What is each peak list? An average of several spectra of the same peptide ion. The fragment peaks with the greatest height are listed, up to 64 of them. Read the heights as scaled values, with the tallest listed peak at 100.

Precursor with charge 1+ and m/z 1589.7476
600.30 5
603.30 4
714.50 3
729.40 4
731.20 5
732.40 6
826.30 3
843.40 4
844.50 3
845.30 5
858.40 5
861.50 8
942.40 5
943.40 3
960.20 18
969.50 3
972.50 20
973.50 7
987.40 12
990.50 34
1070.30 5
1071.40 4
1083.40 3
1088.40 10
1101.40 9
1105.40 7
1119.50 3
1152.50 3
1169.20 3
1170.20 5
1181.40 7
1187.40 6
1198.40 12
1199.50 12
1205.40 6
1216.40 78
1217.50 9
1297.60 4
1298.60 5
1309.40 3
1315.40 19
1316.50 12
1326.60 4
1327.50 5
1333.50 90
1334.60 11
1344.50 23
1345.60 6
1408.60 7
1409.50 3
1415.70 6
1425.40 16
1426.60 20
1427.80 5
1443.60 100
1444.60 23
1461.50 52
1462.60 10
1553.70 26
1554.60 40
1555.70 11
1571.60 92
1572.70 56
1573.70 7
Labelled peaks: y8 990.50, y9 1105.40, y11 1333.50, y12 1461.50, b8 987.40, b9 1101.40, b10 1216.40, b11 1344.50, b12 1443.60, y9-NH3 1088.40, y11-H2O 1315.40, b9-H2O 1083.40, b10-H2O 1198.40, parent-H2O 1571.60, b10 13C 1217.50, y11 13C 1334.60, b11 13C 1345.60, b12 13C 1444.60, y12 13C 1462.60
Possible sequences:
  KKPMDEEENDQVK (prob. 99%)
Mods: none
Formula: C65H108N18O26S
Source protein: Vitellogenin-2 (VTG2, P02845)
Position in protein: 1147-1159
Species: Gallus gallus
Order not shown by the fragments: P3-M4

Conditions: Taxonomy: Gallus gallus. Precursor fragmentation: CID. The fragment scans are low resolution (about ±0.5 m/z).